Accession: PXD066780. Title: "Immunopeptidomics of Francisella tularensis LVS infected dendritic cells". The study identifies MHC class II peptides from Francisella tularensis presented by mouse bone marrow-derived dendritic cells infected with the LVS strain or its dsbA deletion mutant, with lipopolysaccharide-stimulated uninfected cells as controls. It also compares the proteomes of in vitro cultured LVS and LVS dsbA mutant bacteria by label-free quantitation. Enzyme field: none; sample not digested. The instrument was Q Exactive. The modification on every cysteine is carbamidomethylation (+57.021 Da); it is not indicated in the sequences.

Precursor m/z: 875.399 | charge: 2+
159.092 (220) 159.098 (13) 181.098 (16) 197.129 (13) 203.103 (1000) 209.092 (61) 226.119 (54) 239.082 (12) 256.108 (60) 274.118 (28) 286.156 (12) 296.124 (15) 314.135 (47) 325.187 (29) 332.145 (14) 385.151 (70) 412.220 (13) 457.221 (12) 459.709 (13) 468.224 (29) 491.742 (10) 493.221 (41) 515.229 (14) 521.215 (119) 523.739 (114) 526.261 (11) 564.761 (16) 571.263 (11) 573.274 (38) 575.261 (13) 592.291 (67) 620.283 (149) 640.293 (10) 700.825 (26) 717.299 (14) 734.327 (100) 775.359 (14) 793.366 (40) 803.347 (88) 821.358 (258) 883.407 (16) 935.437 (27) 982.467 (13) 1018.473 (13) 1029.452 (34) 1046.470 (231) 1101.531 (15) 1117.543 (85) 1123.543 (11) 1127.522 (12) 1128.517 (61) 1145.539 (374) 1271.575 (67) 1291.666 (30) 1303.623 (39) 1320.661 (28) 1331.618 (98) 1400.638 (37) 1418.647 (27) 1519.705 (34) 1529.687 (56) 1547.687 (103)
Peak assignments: y2 (203.10) | y3 (332.15) | b4 (521.22) | b5 (620.28) | b6 (734.33) | b7 (821.36) | b8++ (459.71) | b9 (1046.47) | b9++ (523.74) | b10 (1145.54) | b10++ (573.27) | b11 (1331.62) | b12 (1418.65) | b13 (1547.69) | y3-H2O (314.14) | b6-NH3 (717.30) | b7-H2O (803.35) | b9-NH3 (1029.45) | b9-NH3++ (515.23) | b10-H2O (1127.52) | b10-NH3 (1128.52) | b10-NH3++ (564.76) | b12-H2O (1400.64) | b12-H2O++ (700.83) | a4 (493.22) | a5 (592.29) | a7 (793.37) | a9 (1018.47) | a10 (1117.54) | a11 (1303.62) | a13 (1519.71) | int(PQ) (226.12) | int(WS-H2O) (256.11) | int(WS) (274.12) | int(VW) (286.16) | int(PQV) (325.19) | int(SPQV) (412.22) | int(GYHV) (457.22) | imm W (159.09)
Best hit: YGYHVNSPQVWSEPS
Confidence: 99%
Lower-ranked matches: -
Modified residues: none | Calculated monoisotopic mass: 1748.7794 Da | Protein's organism: Mus musculus | Measured neutral mass: 1748.783 Da